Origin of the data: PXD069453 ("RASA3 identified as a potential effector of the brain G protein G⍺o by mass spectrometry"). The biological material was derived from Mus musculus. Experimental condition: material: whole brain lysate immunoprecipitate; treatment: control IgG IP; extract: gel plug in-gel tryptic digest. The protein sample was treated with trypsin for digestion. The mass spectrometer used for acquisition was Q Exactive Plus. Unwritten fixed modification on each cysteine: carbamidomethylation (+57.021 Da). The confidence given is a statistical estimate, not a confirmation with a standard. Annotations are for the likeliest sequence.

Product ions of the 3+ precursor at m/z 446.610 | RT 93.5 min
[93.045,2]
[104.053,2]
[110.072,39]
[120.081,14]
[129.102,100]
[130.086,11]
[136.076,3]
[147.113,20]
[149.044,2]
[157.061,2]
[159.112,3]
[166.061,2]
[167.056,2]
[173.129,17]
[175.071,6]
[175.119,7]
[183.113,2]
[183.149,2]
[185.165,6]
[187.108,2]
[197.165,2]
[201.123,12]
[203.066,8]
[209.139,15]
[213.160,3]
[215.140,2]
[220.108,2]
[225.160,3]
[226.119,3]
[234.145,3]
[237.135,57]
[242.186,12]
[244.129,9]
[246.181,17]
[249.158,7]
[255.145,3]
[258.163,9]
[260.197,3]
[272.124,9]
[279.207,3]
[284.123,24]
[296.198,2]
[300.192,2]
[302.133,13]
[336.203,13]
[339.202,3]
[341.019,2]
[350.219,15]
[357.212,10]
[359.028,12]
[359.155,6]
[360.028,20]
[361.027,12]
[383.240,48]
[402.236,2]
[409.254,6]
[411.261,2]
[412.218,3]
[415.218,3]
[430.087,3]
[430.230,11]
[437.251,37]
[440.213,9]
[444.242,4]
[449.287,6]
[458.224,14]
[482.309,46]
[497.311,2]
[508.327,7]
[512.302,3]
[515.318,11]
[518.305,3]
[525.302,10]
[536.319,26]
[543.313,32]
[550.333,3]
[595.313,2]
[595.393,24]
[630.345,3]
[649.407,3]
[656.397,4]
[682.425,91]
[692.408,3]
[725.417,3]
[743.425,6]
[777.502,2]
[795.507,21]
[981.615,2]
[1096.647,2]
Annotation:
147.113,y(1)
246.181,y(2)
383.240,y(3)
482.309,y(4)
595.393,y(5)
682.425,y(6)
795.507,y(7)
981.615,y(9)
1096.647,y(10)
242.186,b(2)
357.212,b(3)
444.242,b(4)
543.313,b(5)
656.397,b(6)
743.425,b(7)
129.102,y(1)-H2O
130.086,y(1)-NH3
777.502,y(7)-H2O
225.160,b(2)-NH3
339.202,b(3)-H2O
525.302,b(5)-H2O
725.417,b(7)-H2O
515.318,a(5)
159.112,int SV-CO
173.129,int LS-CO
175.071,int DS-CO
183.113,int LS-H2O
185.165,int VL-CO
187.108,int SV
201.123,int LS
203.066,int DS
209.139,int VH-CO
213.160,int VL
237.135,int VH
244.129,int KD
284.123,int DSV-H2O
300.192,int SVL
302.133,int DSV
336.203,int VHV
350.219,int LVH
415.218,int DSVL
430.230,int KDSV
437.251,int SLVH
449.287,int LVHV
110.072,Imm-H
Possible sequences:
1. LKDSVLSLVHVK | 99%
Mods: none
Chemical formula: C61H108N16O17
Theoretical neutral mass: 1336.8078 Da
Share of listed intensity explained: 77%
Cleavages seen: 10 of 11
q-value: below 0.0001